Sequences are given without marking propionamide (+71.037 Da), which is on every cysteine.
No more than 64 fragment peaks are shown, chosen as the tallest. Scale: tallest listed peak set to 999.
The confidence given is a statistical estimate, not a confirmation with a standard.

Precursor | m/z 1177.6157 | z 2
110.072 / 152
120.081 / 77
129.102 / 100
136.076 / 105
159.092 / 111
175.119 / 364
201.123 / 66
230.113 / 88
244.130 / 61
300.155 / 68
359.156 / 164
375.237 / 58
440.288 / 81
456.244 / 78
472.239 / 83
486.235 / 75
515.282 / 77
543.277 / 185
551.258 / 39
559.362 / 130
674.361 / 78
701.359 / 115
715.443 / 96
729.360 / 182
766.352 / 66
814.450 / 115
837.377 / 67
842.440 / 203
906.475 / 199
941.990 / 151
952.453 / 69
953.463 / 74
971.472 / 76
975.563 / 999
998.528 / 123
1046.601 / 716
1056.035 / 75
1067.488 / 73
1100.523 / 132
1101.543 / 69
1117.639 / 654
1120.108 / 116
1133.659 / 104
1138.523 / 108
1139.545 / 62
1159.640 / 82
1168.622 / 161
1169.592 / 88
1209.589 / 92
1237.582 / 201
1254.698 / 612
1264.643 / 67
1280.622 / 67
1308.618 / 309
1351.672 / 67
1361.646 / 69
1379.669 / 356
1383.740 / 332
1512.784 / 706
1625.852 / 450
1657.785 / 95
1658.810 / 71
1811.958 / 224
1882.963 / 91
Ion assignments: 975.563 -> y9, 1046.601 -> y10, 1512.784 -> y14, 1117.639 -> y11, 1254.698 -> y12, 1625.852 -> y15, 175.119 -> y1, 1379.669 -> b12, 1383.740 -> y13, 1308.618 -> b11, 1811.958 -> y16, 842.440 -> b7, 1237.582 -> b10, 906.475 -> y16^2+, 543.277 -> b5, 729.360 -> b6, 359.156 -> b3, 1168.622 -> p-18^2+, 110.072 -> Imm-H, 941.990 -> y17^2+, 1100.523 -> b9, 559.362 -> y5, 998.528 -> y18^2+, 1120.108 -> y20^2+, 814.450 -> a7, 701.359 -> a6, 159.092 -> Imm-W, 136.076 -> Imm-Y, 715.443 -> y7, 1209.589 -> a10, 1882.963 -> y17, 472.239 -> b4, 515.282 -> y10-17^2+, 971.472 -> b8, 1056.035 -> y19^2+, 486.235 -> internal DLAW, 953.463 -> b8-18, 1361.646 -> b12-18, 300.155 -> internal DLA, 1280.622 -> a11, 201.123 -> internal TV, 244.130 -> b2, 375.237 -> y3
Plausible peptides:
1. DKDLAWIEEHAAPYGVALTVR: confident
Formula: C107H164N28O32; Error: +4.3 ppm; Share of listed intensity explained: 85%; Measured neutral mass: 2353.217 Da; Stretches of unproven order: P13-Y14, G15-V16, A17-L18, T19-V20

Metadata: Digestion: trypsin. Data acquired on Q Exactive.